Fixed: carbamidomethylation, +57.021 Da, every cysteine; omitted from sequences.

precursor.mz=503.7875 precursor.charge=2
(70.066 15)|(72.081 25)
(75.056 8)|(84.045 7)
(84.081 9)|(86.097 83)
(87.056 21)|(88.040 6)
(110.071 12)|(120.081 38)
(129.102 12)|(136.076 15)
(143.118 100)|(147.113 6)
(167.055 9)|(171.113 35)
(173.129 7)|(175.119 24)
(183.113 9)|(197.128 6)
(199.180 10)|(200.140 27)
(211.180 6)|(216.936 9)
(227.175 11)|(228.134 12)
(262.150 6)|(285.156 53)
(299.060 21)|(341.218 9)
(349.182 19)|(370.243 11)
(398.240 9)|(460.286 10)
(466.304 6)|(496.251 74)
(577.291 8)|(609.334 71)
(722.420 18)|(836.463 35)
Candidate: GINLLFSSR, probability 0.99
Modified residues: none; Molecular formula: C45H75N13O13; Share of listed intensity explained: 76%; Cleavages seen: 7 of 8; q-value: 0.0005; Peptide ends: one end was not made by the enzyme; Residues whose order the peaks leave open: G1-I2
Assigned peaks: 143.118: a2+; 86.097: immonium L/I; 496.251: y4+; 609.334: y5+; 285.156: b3+; 120.081: immonium F; 836.463: y7+; 171.113: b2+; 200.140: int. IN-CO; 175.119: y1+; 87.056: immonium N; 349.182: y3+; 722.420: y6+; 228.134: int. IN; 227.175: int. LL; 370.243: a4+; 199.180: int. LL-CO; 398.240: b4+; 341.218: int. INL; 262.150: y2+

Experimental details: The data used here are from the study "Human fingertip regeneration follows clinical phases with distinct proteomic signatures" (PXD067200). Biological source: Homo sapiens. Sample details: material: wound fluid; clinical group: fingertip amputation wound; treatment: silicone finger cap. Protease used: trypsin. Mass spectrometer: Q Exactive HF.